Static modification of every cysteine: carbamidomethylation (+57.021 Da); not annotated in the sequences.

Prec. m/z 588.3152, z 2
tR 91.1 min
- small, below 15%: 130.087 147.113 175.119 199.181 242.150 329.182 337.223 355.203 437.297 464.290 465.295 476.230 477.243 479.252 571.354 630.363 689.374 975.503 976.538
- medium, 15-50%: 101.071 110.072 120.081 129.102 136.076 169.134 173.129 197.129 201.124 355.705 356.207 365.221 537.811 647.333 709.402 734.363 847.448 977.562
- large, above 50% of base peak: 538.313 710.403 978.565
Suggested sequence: SLQLSGCAALR (confidence 0.99)
PTMs: only the fixed ones | Explained intensity: 24% | From protein: Leucine rich repeat containing 47 (LRRC47, A0A8V0ZJ00) | Organism: Gallus gallus | Cleavage: one end was not made by the enzyme | Order not shown by the fragments: S1-L2, G6-L10
Explained peaks: 101.071 is immonium Q; 173.129 is a2+; 175.119 is y1+; 201.124 is b2+; 329.182 is b3+; 479.252 is y9-H2O++; 647.333 is y6+; 734.363 is y7+; 847.448 is y8+; 975.503 is y9+

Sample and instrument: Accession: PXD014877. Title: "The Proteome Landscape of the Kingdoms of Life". The sample: organism: Gallus gallus; fraction: high-pH fraction 7. Protease: trypsin. The measurements used Q Exactive as the mass spectrometer and HCD for fragmentation.